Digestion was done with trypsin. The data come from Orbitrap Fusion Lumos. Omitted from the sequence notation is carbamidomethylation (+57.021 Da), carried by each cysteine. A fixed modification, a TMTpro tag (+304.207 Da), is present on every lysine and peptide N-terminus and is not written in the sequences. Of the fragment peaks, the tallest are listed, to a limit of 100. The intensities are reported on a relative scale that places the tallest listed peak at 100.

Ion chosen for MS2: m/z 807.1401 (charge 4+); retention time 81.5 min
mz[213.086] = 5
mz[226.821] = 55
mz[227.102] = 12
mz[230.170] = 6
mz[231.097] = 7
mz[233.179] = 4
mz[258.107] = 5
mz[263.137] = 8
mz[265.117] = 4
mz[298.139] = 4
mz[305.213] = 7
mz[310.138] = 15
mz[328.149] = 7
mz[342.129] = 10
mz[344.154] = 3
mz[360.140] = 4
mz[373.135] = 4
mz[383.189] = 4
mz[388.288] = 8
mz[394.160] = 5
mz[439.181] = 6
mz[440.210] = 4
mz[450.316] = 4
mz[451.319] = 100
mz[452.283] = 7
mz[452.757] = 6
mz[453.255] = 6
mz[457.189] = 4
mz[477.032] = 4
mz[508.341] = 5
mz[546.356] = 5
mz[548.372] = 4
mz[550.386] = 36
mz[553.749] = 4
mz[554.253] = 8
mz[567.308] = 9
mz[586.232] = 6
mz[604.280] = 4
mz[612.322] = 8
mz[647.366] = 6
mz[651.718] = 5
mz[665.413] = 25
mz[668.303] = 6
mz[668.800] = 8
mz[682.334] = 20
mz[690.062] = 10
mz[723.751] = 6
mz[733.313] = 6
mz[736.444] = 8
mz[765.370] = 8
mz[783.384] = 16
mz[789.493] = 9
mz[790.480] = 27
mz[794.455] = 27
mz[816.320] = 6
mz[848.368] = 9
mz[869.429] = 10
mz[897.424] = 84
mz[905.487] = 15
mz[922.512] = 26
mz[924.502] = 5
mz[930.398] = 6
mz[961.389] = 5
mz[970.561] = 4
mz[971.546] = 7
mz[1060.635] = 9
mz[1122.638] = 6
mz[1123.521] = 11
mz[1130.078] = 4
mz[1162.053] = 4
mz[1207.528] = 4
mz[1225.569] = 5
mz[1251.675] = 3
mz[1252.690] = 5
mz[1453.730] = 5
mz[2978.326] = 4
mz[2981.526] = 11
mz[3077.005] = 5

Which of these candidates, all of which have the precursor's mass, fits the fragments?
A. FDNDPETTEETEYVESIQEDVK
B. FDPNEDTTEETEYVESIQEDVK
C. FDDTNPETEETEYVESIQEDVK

C, that is, FDDTNPETEETEYVESIQEDVK.

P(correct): 99%
Peak identities:
mz,ion
451.32,y(1)
550.39,y(2)
665.41,y(3)
794.46,y(4)
922.51,y(5)
1122.64,y(7)
1251.68,y(8)
452.28,b(1)
567.31,b(2)
682.33,b(3)
783.38,b(4)
897.42,b(5)
1123.52,b(7)
905.49,y(5)-NH3
452.76,y(5)-H2O²⁺
765.37,b(4)-H2O
869.43,a(5)
213.09,internal ET-H2O
227.10,internal PE
231.10,internal ET
258.11,internal QE
263.14,internal YV
310.14,internal PET-H2O
328.15,internal PET
342.13,internal ETE-H2O
360.14,internal ETE
373.14,internal QED
394.16,internal TEY
457.19,internal PETE
586.23,internal PETEE
305.21,whole tag
453.26,y(5)-H2O²⁺ M+1